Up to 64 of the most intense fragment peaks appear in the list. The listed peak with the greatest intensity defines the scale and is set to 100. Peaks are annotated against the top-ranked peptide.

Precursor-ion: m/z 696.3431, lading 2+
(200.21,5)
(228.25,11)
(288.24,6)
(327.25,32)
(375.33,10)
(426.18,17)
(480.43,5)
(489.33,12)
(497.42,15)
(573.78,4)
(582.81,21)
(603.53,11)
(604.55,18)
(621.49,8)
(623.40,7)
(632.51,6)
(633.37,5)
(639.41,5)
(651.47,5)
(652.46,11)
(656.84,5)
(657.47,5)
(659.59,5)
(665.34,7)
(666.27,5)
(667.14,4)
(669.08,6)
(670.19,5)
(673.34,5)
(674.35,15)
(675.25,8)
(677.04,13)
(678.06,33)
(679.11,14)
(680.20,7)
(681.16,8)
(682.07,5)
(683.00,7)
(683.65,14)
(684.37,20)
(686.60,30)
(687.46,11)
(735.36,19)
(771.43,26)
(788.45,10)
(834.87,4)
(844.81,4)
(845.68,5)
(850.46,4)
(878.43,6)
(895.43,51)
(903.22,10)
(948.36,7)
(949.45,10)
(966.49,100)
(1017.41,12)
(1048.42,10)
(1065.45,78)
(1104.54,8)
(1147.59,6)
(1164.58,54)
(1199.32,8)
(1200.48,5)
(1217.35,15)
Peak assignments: 288.24 (y2+); 375.33 (y3+); 489.33 (y4+); 604.55 (y5+); 735.36 (y6+); 895.43 (y7+); 966.49 (y8+); 1065.45 (y9+); 1164.58 (y10+); 582.81 (y10++); 228.25 (b2+); 327.25 (b3+); 426.18 (b4+); 497.42 (b5+); 657.47 (b6+); 788.45 (b7+); 903.22 (b8+); 1017.41 (b9+); 1104.54 (b10+); 878.43 (y7-NH3+); 948.36 (y8-H2O+); 949.45 (y8-NH3+); 1048.42 (y9-NH3+); 1147.59 (y10-NH3+); 480.43 (b5-NH3+); 771.43 (b7-NH3+); 200.21 (a2+)
ID: NIVVAC[+57.0215]MDNSIR
Estimated confidence: 0.99
Formula: C56H98N18O19S2; Precursor mass error: +1.4 ppm; Intensity explained: 63%; Bond coverage: 9 of 11; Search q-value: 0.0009; Observed mass: 1390.672 Da; Stretches of unproven order: N1-I2, I11-R12

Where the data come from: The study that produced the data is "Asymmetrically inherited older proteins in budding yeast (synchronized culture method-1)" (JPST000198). This one is from Saccharomyces cerevisiae. Sample conditions: material: mother cells; treatment: alpha-factor synchronization; time: one cell cycle after G1 release; fraction: fraction 8. The digestion used trypsin. The mass spectrometer was LTQ Orbitrap. Fragment m/z values are accurate only to about 0.5.